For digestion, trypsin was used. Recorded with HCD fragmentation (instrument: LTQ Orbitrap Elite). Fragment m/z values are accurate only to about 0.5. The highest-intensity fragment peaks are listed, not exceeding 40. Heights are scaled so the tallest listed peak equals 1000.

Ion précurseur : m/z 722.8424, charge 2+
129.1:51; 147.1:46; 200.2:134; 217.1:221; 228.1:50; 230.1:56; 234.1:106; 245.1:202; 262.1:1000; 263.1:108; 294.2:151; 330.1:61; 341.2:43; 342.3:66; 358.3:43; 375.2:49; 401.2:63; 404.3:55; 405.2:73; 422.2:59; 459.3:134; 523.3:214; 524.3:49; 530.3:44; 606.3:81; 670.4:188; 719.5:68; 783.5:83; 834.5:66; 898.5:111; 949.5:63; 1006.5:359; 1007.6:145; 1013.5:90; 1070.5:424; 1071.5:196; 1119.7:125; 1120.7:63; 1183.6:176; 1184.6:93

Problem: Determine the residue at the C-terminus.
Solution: K = lysine.

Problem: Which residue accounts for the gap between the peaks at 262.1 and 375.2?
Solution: The spacing of 113.1 matches leucine or isoleucine (L/I), whose residue mass is 113.1.

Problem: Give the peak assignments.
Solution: y1-H2O+ at 129.1; y1+ at 147.1; a2+ at 234.1; b2-NH3+ at 245.1; b2+ at 262.1; y2+ at 294.2; b3-NH3+ at 358.3; b3+ at 375.2; y3-NH3+ at 405.2; y3+ at 422.2; y4+ at 523.3; y4+ 13C at 524.3; b5-NH3+ at 530.3; y5+ at 670.4; y6+ at 783.5; y7+ at 898.5; b9-NH3+ at 1006.5; b9-NH3+ 13C at 1007.6; y8+ at 1013.5; y9+ at 1070.5; y9+ 13C at 1071.5; y10+ at 1183.6; y10+ 13C at 1184.6

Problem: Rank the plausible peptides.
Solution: FNIGDDLFTQM[+15.9949]K
Reliability: confident

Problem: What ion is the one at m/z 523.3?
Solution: The annotation at m/z 523.3 is y4+, which stands for the last 4 residues (TQMK), charge 1+.

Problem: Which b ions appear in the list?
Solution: b2 and b3.

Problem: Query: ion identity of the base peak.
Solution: The peak at m/z 262.1 is b2+: the first 2 residues (FN), charge 1+.

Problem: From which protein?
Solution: Glucanase (Ccel_0732, B8I7V4, Ruminiclostridium cellulolyticum), residues 305 to 316.